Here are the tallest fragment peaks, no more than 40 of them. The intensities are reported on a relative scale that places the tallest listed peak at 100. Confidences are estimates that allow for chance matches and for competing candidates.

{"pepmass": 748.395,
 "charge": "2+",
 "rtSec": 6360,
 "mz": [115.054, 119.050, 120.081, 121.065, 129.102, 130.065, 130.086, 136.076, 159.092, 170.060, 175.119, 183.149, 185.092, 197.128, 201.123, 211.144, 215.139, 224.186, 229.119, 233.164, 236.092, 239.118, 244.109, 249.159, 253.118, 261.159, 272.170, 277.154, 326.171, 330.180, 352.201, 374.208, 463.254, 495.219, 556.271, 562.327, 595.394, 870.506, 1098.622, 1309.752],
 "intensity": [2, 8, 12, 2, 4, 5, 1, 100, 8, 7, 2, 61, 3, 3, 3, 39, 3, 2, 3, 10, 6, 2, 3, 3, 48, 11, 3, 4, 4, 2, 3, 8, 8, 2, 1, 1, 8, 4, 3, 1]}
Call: IFVTTEGWVPIYA
Probability: 90%
Mods: none
Calculated monoisotopic mass: 1494.7759 Da
Share of listed intensity explained: 80%
Backbone bonds with an ion: 4 of 12
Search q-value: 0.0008
Protein: Acireductone dioxygenase (mtnD, A0A0B6A9M8)
Position in protein: 159-171
Measured neutral mass: 1494.775 Da
Annotated peaks: 120.081 (F immonium), 136.076 (Y immonium), 159.092 (W immonium), 183.149 (PI-CO internal), 197.128 (VP internal), 201.123 (VT internal), 211.144 (PI internal), 233.164 (a2), 244.109 (GW internal), 249.159 (IY-CO internal), 253.118 (y2), 261.159 (b2), 277.154 (IY internal), 374.208 (PIY internal), 463.254 (y4), 562.327 (b5)

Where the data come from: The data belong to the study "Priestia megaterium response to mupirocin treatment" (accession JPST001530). The sample was prepared from Priestia megaterium NBRC 15308 = ATCC 14581. Experimental condition: strain: NBRC 15308 (ATCC 14581). Proteins were digested with trypsin. The spectra were recorded on Q Exactive.